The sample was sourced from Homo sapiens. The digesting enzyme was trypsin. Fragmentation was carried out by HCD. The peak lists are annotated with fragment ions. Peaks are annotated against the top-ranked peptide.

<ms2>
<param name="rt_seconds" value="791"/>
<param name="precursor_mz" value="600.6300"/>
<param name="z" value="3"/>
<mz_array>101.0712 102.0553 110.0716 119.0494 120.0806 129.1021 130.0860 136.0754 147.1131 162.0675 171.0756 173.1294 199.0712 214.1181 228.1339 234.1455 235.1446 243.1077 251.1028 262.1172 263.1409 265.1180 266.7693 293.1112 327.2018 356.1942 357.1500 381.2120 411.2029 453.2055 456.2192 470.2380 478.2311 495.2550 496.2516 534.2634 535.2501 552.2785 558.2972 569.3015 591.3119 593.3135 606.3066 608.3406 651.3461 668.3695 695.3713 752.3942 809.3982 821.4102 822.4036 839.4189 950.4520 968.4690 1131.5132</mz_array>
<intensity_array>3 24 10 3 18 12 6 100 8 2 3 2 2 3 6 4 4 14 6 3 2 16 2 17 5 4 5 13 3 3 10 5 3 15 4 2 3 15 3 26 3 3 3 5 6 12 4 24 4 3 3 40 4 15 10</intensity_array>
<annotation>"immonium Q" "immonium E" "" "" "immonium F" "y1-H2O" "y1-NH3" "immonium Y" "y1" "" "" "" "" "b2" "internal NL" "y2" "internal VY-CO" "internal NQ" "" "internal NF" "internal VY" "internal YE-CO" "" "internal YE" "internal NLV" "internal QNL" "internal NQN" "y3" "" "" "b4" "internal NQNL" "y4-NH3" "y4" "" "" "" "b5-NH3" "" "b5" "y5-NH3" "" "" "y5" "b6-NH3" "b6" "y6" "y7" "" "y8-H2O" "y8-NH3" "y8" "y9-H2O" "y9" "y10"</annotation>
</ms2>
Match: VNQNLVYESGSLNFSK as its M+1 isotope
ID confidence: very likely, 90%
Share of listed intensity explained: 89% | Backbone bonds with an ion: 13 of 15 | Source protein: Apolipoprotein B-100 (APOB, P04114) | Residues: 2970-2985 | Measured neutral mass: 1798.868 Da (M+1 peak) | Order taken from the database: V1-N2, Q3-N4